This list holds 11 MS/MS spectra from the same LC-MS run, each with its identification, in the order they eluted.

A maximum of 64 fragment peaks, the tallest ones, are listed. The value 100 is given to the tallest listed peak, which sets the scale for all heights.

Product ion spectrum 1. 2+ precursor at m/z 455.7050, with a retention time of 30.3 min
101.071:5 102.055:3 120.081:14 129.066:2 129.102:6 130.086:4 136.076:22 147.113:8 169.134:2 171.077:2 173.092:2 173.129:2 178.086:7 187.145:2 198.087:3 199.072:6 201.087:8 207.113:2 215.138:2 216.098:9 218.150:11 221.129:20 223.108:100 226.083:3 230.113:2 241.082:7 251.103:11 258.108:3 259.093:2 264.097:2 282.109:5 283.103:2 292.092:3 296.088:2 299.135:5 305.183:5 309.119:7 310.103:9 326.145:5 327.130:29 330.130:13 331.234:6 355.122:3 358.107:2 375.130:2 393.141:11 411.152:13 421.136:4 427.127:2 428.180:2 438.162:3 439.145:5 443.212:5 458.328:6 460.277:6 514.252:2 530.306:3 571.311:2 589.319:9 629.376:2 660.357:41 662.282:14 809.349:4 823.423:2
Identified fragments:
102.055  imm E
120.081  imm F
129.102  y1-H2O
130.086  y1-NH3
147.113  y1
218.150  y2
221.129  a2
305.183  y3
662.282  y5
809.349  y6
What it could be:
1. TFC[+125.0477]ESAK | high, 90%
Likely also present: SYAEELAK, 2+, precursor 455.73. Ions: b2 251.103, y3 331.234, y4 460.277, y5 589.319, y6 660.357, y7 823.423

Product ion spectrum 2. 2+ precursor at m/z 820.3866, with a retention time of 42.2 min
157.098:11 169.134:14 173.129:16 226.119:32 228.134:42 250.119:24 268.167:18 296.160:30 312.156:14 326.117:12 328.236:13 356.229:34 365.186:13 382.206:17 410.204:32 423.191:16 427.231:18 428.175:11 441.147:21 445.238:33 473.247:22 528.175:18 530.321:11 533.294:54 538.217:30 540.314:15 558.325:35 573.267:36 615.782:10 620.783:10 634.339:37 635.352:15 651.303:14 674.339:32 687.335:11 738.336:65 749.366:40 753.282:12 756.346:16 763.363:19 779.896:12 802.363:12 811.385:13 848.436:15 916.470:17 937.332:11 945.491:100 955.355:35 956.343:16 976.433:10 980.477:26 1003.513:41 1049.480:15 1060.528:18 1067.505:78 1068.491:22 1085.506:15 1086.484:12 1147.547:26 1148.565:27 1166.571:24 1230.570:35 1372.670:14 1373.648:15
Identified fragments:
268.167  a3
296.160  b3
382.206  a4
410.204  b4
423.191  y3
538.217  y4
573.267  b5
615.782  y9^2
651.303  y5
674.339  y6-CH4SO
738.336  y6
811.385  parent-H2O^2
916.470  y7-CH4SO
980.477  y7
1003.513  y8-CH4SO
1067.505  y8
1166.571  y9-CH4SO
1230.570  y9
What it could be:
1. (pyro)-QAINYSK(gg)SLDM(ox)EK | very high, 99%
Monoisotopic mass: 1638.7559 Da; Cleavages seen: 8 of 12

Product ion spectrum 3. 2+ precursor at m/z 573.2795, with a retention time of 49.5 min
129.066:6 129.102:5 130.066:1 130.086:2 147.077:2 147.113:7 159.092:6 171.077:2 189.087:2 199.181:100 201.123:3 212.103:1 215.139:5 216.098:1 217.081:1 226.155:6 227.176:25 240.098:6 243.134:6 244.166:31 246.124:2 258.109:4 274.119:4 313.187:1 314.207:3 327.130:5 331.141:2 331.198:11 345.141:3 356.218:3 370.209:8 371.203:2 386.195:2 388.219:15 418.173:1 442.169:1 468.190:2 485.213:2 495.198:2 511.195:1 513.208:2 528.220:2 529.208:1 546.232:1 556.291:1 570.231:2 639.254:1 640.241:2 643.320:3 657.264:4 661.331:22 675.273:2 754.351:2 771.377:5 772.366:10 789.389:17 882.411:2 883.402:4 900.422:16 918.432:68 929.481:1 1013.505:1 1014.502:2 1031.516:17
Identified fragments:
129.102  y1-H2O
130.086  y1-NH3
147.113  y1
189.087  a2
217.081  b2
929.481  y7
What it could be:
1. TDDNC[+125.0477]IVLK | high, 90%

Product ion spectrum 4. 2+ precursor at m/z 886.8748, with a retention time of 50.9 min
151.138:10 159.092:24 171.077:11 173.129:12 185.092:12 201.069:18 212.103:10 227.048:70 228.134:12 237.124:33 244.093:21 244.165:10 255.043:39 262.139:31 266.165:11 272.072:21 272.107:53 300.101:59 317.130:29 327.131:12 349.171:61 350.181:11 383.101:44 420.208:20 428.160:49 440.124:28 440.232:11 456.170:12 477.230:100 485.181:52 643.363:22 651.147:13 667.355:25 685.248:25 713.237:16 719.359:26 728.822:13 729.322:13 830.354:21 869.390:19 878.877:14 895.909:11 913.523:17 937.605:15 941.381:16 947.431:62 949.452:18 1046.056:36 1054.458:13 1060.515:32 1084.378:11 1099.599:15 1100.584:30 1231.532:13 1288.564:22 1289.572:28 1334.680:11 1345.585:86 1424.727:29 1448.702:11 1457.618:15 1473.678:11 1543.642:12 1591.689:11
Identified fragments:
201.069  a1
262.139  y2
272.107  a2
300.101  b2
349.171  y3
420.208  y4
428.160  b3
477.230  y5
485.181  b4
713.237  b5
947.431  y7
1060.515  y8
1288.564  y9
1289.572  y9+i
1345.585  y10
What it could be:
1. C[+125.0477]AQGC[+125.0477]IC[+125.0477]K[+114.0429]GASDK | high, 90%

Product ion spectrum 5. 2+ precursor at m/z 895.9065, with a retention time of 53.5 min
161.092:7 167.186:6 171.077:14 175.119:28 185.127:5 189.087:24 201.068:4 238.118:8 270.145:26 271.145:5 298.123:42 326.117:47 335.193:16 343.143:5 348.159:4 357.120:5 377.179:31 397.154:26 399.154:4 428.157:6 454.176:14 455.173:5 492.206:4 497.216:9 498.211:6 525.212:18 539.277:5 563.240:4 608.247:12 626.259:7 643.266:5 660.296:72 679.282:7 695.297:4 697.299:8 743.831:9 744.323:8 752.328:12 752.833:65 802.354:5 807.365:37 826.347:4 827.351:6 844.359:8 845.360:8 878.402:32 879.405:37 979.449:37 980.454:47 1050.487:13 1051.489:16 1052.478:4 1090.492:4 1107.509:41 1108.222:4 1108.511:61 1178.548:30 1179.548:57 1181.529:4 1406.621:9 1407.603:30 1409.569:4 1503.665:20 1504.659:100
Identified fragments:
161.092  a2
171.077  b2-H2O
175.119  y1
189.087  b2
270.145  b3-H2O
377.179  y3
397.154  internal PC[+125.0477]A
428.157  internal C[+125.0477]AGA
454.176  internal PC[+125.0477]AG
492.206  y4
525.212  internal PC[+125.0477]AGA
563.240  y5
626.259  internal PC[+125.0477]AGAT
643.266  y6-NH3
660.296  y6
695.297  y13-NH3^2
752.328  y14^2
807.365  y7
878.402  y8
979.449  y9
1050.487  y10
1051.489  y10+i
1090.492  y11-NH3
1107.509  y11
1178.548  y12
1503.665  y14
What it could be:
1. TSVPC[+125.0477]AGATAFPADSDR | high, 90%

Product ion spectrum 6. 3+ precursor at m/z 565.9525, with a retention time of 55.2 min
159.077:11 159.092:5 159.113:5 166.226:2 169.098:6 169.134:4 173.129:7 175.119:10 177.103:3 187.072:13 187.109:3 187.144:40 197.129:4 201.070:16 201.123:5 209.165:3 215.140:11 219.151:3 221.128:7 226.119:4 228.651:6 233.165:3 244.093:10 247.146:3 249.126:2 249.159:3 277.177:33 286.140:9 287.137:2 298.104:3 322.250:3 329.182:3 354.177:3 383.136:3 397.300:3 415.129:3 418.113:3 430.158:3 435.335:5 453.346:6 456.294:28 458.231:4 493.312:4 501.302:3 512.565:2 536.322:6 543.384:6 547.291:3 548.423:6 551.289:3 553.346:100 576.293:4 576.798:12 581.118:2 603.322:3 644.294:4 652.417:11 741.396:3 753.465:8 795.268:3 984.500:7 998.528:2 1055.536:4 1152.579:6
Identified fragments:
159.077  internal AD-CO
169.098  internal PA
173.129  internal TV-CO
175.119  y1
187.072  internal AD
187.144  a2
197.129  b2-H2O
201.123  internal TV
215.140  b2
228.651  y4^2
244.093  internal NE
277.177  y5^2
329.182  b3
415.129  internal ADC[+125.0477]
430.158  internal NEAD
456.294  y4
458.231  b4
536.322  y5-NH3
553.346  y5
644.294  b6
652.417  y6
753.465  y7
What it could be:
1. TLNEADC[+125.0477]ATVPPAIR | high, 90%

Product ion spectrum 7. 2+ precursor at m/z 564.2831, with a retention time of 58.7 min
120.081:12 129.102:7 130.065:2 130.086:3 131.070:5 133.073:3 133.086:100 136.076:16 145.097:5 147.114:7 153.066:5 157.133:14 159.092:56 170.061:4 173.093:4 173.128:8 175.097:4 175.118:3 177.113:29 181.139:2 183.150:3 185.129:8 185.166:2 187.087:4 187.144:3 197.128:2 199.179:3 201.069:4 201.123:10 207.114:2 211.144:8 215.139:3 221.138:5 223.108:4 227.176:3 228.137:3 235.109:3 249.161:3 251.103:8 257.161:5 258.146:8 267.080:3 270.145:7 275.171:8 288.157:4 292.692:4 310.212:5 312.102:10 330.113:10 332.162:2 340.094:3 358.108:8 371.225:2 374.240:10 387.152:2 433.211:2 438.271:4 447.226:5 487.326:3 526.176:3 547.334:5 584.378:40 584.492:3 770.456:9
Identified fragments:
129.102  y1-H2O
130.086  y1-NH3
147.114  y1
159.092  imm W
257.161  y2-H2O
258.146  y2-NH3
275.171  y2
292.692  y5^2
310.212  internal PLV
330.113  a2
340.094  b2-H2O
358.108  b2
374.240  y3
438.271  internal PLVQ
487.326  y4
526.176  b3-H2O
584.378  y5
770.456  y6
What it could be:
1. EC[+125.0477]WPLVQK | high, 90%

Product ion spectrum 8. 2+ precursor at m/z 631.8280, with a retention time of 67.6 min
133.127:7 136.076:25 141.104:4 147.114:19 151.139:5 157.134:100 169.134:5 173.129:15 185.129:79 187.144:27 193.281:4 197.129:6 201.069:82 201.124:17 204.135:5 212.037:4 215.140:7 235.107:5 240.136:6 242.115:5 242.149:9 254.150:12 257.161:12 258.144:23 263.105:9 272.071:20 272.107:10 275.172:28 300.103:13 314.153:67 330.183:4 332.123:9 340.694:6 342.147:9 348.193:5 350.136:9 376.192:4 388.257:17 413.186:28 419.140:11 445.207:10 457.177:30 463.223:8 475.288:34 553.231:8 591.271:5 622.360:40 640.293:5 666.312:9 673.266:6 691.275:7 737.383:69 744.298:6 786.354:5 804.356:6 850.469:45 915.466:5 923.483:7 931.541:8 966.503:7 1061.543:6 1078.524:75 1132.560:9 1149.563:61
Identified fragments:
147.114  y1
157.134  a2
173.129  internal SL-CO
185.129  b2
201.124  internal SL
235.107  internal FS
242.149  internal LQ
257.161  y2-H2O
258.144  y2-NH3
263.105  internal DF
272.107  internal AC[+125.0477]-CO
275.172  y2
300.103  internal AC[+125.0477]
314.153  internal C[+125.0477]L-CO
330.183  internal FSL-H2O
332.123  internal DFS-H2O
342.147  internal C[+125.0477]L
348.193  internal FSL
350.136  internal DFS
388.257  y3
413.186  b3
457.177  internal C[+125.0477]LD
463.223  internal LDFS
475.288  y4
622.360  y5
737.383  y6
850.469  y7
1078.524  y8
1149.563  y9
What it could be:
1. IAC[+125.0477]LDFSLQK | high, 90%

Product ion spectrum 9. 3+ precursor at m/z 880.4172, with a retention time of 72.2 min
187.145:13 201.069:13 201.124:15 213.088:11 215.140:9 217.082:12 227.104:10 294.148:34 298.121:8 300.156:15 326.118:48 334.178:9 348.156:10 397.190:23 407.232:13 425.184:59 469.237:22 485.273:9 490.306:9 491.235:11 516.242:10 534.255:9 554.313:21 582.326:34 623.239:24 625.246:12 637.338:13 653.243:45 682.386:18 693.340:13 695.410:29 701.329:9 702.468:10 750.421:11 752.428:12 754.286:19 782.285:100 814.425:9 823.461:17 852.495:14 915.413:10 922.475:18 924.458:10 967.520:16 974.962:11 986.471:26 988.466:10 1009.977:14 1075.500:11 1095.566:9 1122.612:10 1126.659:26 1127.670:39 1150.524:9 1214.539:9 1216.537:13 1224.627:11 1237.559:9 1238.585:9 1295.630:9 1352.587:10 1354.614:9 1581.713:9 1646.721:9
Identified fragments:
294.148  y2
300.156  b3
407.232  y3
490.306  y4-CH4SO
637.338  y5-CH4SO
701.329  y5
750.421  y6-CH4SO
814.425  y6
922.475  y8-CH4SO
986.471  y8
1122.612  b10
1150.524  y9-CH4SO
1214.539  y9
1237.559  y10-CH4SO
1352.587  y11-CH4SO
What it could be:
1. GLEPEK[+114.0429]IIGATDSC[+125.0477]GDLM[+15.9949]FLM[+15.9949]K | high, 90%

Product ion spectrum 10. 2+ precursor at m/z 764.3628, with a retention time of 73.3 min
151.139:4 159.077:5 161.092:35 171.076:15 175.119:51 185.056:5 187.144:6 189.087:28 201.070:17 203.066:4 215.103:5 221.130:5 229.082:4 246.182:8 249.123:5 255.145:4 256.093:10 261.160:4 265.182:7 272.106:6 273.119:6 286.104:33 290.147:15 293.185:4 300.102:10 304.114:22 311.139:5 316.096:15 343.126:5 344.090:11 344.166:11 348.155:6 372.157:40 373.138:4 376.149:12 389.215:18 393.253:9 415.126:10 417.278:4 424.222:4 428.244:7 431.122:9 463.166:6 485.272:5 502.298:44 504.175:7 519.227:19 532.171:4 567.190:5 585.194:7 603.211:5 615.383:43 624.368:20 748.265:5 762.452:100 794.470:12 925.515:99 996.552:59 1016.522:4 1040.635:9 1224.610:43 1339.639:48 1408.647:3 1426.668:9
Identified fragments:
161.092  a2
171.076  b2-H2O
175.119  y1
185.056  internal SD-H2O
189.087  b2
203.066  internal SD
215.103  internal VD
261.160  internal FI
272.106  internal C[+125.0477]A-CO
273.119  y2-NH3
286.104  b3-H2O
290.147  y2
300.102  internal C[+125.0477]A
304.114  b3
311.139  internal YF
316.096  internal DC[+125.0477]-CO
344.090  internal DC[+125.0477]
389.215  y3
415.126  internal DC[+125.0477]A
424.222  internal YFI
431.122  internal SDC[+125.0477]
463.166  internal C[+125.0477]AY
485.272  y4-NH3
502.298  y4
504.175  a4
532.171  b4
585.194  b5-H2O
603.211  b5
615.383  y5
748.265  b6-H2O
762.452  y6
925.515  y7
996.552  y8
1224.610  y9
1339.639  y10
1408.647  y11-H2O
1426.668  y11
What it could be:
1. TSDC[+125.0477]AYFILVDR | high, 90%

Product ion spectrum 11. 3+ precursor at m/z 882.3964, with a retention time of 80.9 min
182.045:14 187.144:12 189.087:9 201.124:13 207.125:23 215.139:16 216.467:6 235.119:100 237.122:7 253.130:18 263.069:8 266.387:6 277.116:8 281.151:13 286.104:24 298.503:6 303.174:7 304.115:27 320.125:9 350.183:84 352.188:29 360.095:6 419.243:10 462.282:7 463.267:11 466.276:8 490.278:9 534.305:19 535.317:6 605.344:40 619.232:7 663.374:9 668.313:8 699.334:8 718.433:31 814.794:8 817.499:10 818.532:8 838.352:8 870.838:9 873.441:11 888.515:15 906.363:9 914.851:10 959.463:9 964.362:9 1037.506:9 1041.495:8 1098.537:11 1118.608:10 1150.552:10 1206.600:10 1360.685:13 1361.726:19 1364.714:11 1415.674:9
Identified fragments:
189.087  b2
235.119  y2-H2O
253.130  y2
263.069  internal DM[+15.9949]
286.104  b3-H2O
303.174  y6^2
304.115  b3
350.183  y3
419.243  internal ALPH
463.267  y4
534.305  y5
605.344  y6
718.433  y7
814.794  b14^2
817.499  y8
914.851  b16^2
959.463  y17^2
964.362  b17^2
1118.608  y11
What it could be:
1. TSDM[+15.9949]GGYATC[+125.0477]HDFTEAVIAALPHP | high, 90%

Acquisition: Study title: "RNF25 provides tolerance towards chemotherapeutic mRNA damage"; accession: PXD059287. Sample: Homo sapiens. Digested with trypsin. Spectra were recorded on Q Exactive Plus using HCD fragmentation.